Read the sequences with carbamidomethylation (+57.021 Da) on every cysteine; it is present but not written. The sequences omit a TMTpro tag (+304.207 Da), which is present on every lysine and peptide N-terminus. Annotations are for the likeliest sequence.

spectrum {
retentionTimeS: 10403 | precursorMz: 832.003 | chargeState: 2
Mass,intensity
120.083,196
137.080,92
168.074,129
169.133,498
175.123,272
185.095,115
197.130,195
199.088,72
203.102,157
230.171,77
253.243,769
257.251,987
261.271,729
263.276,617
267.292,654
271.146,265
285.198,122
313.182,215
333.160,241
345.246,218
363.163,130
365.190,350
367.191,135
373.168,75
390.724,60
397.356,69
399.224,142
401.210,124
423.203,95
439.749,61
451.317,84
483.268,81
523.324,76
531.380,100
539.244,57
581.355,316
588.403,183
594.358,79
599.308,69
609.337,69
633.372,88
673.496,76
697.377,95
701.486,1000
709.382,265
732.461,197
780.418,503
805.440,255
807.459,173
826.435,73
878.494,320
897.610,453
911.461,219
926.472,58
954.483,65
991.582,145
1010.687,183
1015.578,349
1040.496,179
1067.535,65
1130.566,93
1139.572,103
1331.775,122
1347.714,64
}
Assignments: [(701.486, "b4"), (897.610, "b6"), (1010.687, "b7"), (588.403, "b3"), (531.380, "b2"), (673.496, "a4")]
Peptide call: ILGIPVIITEQY
Certainty: very low
Precursor neutral mass: 1661.991 Da

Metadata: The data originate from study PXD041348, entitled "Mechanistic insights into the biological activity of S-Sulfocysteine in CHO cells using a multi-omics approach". The sample was prepared from Cricetulus griseus. Sample conditions: run type: fraction series; strain: CHO-K1 GS; material: cells; extract: tryptic peptides, high pH reversed-phase fraction; fraction: fraction 3. Peptides were generated by digestion with trypsin. These spectra were measured on timsTOF Pro.